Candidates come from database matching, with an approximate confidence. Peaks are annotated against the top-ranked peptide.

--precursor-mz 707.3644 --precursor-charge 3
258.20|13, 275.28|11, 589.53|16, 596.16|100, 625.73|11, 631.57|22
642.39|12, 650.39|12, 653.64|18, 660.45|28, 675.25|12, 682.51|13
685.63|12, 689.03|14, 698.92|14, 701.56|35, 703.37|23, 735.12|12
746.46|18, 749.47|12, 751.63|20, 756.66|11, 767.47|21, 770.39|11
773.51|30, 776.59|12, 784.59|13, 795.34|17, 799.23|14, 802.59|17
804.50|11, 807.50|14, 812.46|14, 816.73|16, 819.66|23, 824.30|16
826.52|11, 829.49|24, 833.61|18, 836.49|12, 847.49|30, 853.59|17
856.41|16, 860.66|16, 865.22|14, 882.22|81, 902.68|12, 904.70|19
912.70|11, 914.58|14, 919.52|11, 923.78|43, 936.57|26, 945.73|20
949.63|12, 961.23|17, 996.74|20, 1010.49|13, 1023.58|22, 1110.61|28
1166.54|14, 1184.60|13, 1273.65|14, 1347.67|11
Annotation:
* 275.28 = y2 +QK
* 660.45 = y6
* 773.51 = y7 +L
* 936.57 = y8 +Y
* 1023.58 = y9 +S
* 1110.61 = y10 +S
* 1273.65 = y11 +Y
* 904.70 = y17++
* 961.23 = y18++ +L
* 996.74 = y19++ +A
* 746.46 = b8
* 847.49 = b9 +T
* 1010.49 = b10 +Y
* 1184.60 = b12 +SS
* 1347.67 = b13 +Y
* 923.78 = b18++
* 258.20 = y2-NH3
* 642.39 = y6-H2O
* 919.52 = y8-NH3
* 829.49 = b9-H2O
* 914.58 = b18-H2O++
* 701.56 = precursor-H2O+++
Possible identities:
1. KALSSMGATYSSYLAKADQK 99%
Formula: C92H150N24O31S; Calculated monoisotopic mass: 2119.0620 Da; Intensity explained: 37%; Bond coverage: 11 of 19; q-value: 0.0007; Source protein: Troponin T, fast skeletal muscle (TNNT3, A0ABM5FL80); Protein positions: 128-147; Observed mass: 2119.071 Da

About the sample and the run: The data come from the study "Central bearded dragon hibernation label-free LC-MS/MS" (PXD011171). Sampled organism(s): Pogona vitticeps. Protease used: trypsin. MS instrument: Orbitrap Fusion Lumos. Fragment masses are of low resolution, good to about 0.5 m/z.